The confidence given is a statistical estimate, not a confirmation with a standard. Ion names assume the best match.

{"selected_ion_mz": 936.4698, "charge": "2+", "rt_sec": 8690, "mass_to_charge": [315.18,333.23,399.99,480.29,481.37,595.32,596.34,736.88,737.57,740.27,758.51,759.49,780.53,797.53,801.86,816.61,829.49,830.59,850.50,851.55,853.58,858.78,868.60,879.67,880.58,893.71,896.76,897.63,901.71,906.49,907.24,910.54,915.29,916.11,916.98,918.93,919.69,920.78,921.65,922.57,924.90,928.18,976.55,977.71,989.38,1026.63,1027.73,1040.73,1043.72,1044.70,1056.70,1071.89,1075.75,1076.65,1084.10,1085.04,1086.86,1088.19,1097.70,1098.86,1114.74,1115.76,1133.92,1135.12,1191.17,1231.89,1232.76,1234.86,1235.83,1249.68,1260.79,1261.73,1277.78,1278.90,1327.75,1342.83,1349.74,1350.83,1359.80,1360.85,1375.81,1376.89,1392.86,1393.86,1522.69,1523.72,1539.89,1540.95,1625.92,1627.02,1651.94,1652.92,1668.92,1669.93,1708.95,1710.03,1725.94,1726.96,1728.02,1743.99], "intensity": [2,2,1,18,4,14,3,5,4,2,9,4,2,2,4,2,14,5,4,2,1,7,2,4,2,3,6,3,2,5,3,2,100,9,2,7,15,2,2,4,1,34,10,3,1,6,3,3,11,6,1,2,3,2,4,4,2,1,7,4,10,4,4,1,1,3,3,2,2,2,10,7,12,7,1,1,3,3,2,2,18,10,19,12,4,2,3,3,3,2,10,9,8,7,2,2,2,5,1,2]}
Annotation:
| m/z | ion |
|---|---|
| 315.18 | y3-H2O+ |
| 480.29 | y4+ |
| 481.37 | y4+ isotope |
| 595.32 | y5+ |
| 596.34 | y5+ isotope |
| 758.51 | y6+ |
| 759.49 | y6+ isotope |
| 780.53 | b6-NH3+ |
| 797.53 | b6+ |
| 829.49 | y7+ |
| 830.59 | y7+ isotope |
| 879.67 | b7-NH3+ |
| 880.58 | b7-NH3+ isotope |
| 976.55 | y8+ |
| 977.71 | y8+ isotope |
| 1026.63 | b8-NH3+ |
| 1027.73 | b8-NH3+ isotope |
| 1043.72 | b8+ |
| 1044.70 | b8+ isotope |
| 1075.75 | y9+ |
| 1076.65 | y9+ isotope |
| 1097.70 | b9-NH3+ |
| 1098.86 | b9-NH3+ isotope |
| 1114.74 | b9+ |
| 1115.76 | b9+ isotope |
| 1260.79 | b10-NH3+ |
| 1261.73 | b10-NH3+ isotope |
| 1277.78 | b10+ |
| 1278.90 | b10+ isotope |
| 1359.80 | y11+ |
| 1360.85 | y11+ isotope |
| 1375.81 | b11-NH3+ |
| 1376.89 | b11-NH3+ isotope |
| 1392.86 | b11+ |
| 1393.86 | b11+ isotope |
| 1539.89 | b12+ |
| 1540.95 | b12+ isotope |
| 1651.94 | b13-NH3+ |
| 1652.92 | b13-NH3+ isotope |
| 1668.92 | b13+ |
| 1669.93 | b13+ isotope |
| 1708.95 | b14-NH3+ |
| 1710.03 | b14-NH3+ isotope |
| 1725.94 | b14+ |
Interpretation: (carb)-LNEIQRVFAYDFEGK
Match confidence: strong
Chemical formula: C85H126N22O26
Bond coverage: 10 of 14
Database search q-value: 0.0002
Neutral mass: 1870.925 Da
Order not shown by the fragments: L1-I4, Q5-R6

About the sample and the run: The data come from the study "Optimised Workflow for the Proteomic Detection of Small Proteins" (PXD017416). Material from Bacillus subtilis subsp. subtilis str. 168 was analysed. The protein sample was treated with trypsin for digestion. The technique used to fragment the peptides was CID. Fragment m/z values are accurate only to about 0.5.